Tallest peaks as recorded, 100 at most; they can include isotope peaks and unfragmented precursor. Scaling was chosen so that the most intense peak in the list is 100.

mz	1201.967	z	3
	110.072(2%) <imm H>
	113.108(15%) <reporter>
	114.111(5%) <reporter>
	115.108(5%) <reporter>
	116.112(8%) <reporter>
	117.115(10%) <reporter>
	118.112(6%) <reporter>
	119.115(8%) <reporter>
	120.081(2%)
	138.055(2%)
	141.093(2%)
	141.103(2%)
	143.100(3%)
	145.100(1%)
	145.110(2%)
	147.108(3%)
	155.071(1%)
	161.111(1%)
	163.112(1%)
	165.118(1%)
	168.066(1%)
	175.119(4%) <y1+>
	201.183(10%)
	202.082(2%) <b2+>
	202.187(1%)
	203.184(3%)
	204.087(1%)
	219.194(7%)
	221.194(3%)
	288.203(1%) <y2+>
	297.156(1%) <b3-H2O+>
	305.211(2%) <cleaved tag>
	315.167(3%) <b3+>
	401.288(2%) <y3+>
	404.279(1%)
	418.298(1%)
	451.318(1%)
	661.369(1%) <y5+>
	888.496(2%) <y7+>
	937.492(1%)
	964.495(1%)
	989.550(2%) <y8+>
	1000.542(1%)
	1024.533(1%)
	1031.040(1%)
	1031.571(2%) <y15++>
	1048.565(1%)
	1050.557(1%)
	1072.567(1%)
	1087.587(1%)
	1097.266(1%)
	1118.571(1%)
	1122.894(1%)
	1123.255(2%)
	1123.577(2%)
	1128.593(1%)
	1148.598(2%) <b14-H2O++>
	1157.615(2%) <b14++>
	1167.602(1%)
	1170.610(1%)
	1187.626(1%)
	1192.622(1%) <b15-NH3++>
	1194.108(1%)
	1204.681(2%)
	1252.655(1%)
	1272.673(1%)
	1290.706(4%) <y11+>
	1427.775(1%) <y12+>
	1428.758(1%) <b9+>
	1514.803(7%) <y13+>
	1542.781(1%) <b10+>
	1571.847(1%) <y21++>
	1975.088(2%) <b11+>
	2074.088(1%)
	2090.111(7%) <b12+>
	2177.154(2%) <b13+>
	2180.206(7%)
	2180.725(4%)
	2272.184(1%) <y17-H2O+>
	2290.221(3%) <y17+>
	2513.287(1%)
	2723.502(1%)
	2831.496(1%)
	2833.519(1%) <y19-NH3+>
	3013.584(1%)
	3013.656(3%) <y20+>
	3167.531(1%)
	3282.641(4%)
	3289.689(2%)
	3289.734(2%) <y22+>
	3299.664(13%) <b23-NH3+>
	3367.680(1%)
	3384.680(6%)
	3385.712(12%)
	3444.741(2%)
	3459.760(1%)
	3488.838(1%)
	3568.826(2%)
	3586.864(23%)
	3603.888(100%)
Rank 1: NSLFEYQK[iTRAQ8plex]NNK[iTRAQ8plex]DSHSLTTNIMEILR
Confidence: 0.99
Modifications: an iTRAQ 8-plex tag on K8 and an iTRAQ 8-plex tag on K11
Chemical formula: C143[13C]14H255N43[15N]2O49S
Explained intensity: 35%
Bond coverage: 17 of 24
From protein: Fibrinogen alpha chain (FGA, P02671)
Protein positions: 90-114
Organism: Homo sapiens
Residues whose order the peaks leave open: N1-S2, Y6-K8, S15-T17, N19-I20, M21-E22

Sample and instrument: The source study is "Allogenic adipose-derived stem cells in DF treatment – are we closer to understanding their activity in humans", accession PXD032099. The sample derives from Homo sapiens. The sample: material: wound scraping; clinical group: neuropathic diabetic foot ulcer. Proteins were subjected to digestion with trypsin. The measurements were made on Q Exactive. Peaks come from MaxQuant's processed lists, in which most multiply charged fragments are given as 1+.